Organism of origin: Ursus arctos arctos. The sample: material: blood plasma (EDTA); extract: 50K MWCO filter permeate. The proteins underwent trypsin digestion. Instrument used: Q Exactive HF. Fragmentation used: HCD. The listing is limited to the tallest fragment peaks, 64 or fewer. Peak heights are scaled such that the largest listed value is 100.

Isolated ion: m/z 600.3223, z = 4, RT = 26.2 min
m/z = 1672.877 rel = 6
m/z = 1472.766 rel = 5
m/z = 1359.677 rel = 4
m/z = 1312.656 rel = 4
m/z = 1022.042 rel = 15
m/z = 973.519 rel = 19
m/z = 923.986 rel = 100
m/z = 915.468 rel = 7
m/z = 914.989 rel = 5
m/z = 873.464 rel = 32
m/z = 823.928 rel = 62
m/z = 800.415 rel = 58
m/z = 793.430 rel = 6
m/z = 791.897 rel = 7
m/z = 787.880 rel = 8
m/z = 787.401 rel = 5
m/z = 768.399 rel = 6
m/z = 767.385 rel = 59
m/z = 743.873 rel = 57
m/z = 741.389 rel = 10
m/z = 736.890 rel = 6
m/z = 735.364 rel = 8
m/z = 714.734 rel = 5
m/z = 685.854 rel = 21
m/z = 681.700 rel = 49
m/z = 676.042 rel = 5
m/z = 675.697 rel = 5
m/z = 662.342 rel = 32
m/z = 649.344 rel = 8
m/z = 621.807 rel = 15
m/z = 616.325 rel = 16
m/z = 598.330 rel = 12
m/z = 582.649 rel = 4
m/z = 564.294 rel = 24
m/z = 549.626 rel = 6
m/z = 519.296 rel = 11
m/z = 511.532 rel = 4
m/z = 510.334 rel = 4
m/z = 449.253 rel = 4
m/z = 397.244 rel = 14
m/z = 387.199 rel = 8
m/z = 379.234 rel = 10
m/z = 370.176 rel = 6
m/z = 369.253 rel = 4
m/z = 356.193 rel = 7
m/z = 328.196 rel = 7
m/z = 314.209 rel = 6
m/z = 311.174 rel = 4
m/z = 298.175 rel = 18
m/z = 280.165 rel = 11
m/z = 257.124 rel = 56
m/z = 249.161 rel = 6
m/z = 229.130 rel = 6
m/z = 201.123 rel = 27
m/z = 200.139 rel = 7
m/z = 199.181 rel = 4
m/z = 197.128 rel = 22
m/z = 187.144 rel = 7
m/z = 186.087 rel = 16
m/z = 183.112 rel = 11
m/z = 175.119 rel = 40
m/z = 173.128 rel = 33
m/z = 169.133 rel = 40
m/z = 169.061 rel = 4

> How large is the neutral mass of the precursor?
2397.260 Da, calculated as (m/z − 1.00728) × 4.

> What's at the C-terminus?
Arginine, R.

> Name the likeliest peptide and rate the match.
- AGQVPVTVIYKDTERPSGIPDR (secure, 99%)

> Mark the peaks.
169.133 (internal VP-CO), 173.128 (internal VT-CO), 175.119 (y1), 183.112 (internal VT-H2O), 186.087 (internal GQ), 197.128 (internal VP), 201.123 (internal VT), 229.130 (a3), 257.124 (b3), 280.165 (internal PVT-H2O), 298.175 (internal PVT), 314.209 (internal TVI), 328.196 (a4), 356.193 (b4), 370.176 (y3-NH3), 387.199 (y3), 397.244 (internal VPVT), 449.253 (y8 2+), 549.626 (y14 3+), 564.294 (y10 2+), 582.649 (y15 3+), 616.325 (y16 3+), 621.807 (y11 2+), 649.344 (y17 3+), 681.700 (y18 3+), 685.854 (y12 2+), 741.389 (y7), 767.385 (y13 2+), 823.928 (y14 2+), 873.464 (y15 2+), 914.989 (y16-H2O 2+), 915.468 (y16-NH3 2+), 923.986 (y16 2+), 973.519 (y17 2+), 1022.042 (y18 2+)

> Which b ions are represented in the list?
b3 and b4.